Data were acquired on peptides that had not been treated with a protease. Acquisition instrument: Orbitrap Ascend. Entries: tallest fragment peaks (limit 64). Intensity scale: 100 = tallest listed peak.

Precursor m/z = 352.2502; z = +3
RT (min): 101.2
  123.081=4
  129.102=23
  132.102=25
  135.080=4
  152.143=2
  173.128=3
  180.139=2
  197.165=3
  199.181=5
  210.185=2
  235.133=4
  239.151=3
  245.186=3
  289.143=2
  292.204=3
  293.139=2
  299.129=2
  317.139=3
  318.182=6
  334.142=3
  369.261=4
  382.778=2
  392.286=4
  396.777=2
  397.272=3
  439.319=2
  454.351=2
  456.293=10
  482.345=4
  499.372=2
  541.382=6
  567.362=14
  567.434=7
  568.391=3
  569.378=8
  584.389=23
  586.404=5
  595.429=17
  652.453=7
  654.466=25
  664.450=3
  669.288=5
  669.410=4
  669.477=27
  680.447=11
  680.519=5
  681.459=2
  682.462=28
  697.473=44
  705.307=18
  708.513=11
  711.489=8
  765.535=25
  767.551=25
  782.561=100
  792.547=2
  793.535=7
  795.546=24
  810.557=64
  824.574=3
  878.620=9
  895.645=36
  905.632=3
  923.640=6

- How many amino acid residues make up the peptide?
  It contains 9 residues.

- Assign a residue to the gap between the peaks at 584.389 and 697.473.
  Gap of 113.084 observed, consistent with residue mass 113.084 for leucine or isoleucine (L/I).

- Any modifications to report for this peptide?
  No, none to report.

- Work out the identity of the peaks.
  - y1+ +L, 132.102
- y2+ +L, 245.186
- b3+ +LVR, 369.261
- b4+ +S, 456.293
- b5+ +K, 584.389
- b6+ +L, 697.473
- b7+ +L, 810.557
- b8+ +L, 923.640
- y7-H2O+, 824.574
- b5-NH3+, 567.362
- b6-NH3+, 680.447
- b7-H2O+, 792.547
- b7-NH3+, 793.535
- b7-H2O++, 396.777
- b7-NH3++, 397.272
- b8-H2O+, 905.632
- a6+, 669.477
- a7+, 782.561
- a8+, 895.645

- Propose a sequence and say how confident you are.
  LVRSKLLLL [very likely]